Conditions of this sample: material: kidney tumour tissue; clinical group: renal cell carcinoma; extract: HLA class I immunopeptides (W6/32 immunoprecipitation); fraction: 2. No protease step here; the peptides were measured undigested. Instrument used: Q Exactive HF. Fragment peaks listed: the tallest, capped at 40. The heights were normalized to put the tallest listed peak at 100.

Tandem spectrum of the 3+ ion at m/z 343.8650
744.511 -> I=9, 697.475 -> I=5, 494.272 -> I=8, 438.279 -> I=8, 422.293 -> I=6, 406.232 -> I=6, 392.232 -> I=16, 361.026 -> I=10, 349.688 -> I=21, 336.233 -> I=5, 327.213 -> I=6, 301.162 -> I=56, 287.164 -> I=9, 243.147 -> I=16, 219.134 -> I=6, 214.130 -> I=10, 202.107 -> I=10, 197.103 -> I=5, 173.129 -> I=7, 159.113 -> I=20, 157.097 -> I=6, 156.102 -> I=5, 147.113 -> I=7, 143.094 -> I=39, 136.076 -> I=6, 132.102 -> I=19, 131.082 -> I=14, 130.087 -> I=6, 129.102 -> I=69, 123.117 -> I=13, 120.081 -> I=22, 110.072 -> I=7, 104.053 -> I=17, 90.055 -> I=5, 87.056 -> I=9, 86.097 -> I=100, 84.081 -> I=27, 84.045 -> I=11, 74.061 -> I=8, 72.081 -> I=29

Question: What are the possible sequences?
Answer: RRSSNPLSL (confident, 98%)

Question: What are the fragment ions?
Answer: y1 = 132.102, y2 = 219.134, b5 2+ = 301.162, b6 2+ = 349.688, b7 2+ = 406.232, imm. L/I = 86.097, imm. N = 87.056

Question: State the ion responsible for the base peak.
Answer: The m/z 86.097 peak is imm. L/I, meaning the immonium ion of leucine or isoleucine.

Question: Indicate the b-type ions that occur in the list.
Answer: b5, b6 and b7.

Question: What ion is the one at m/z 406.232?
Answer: m/z 406.232 represents b7 2+, namely the first 7 residues (RRSSNPL), charge 2+.

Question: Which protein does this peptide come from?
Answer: Integrin alpha-X (ITGAX, P20702), residues 207 to 215.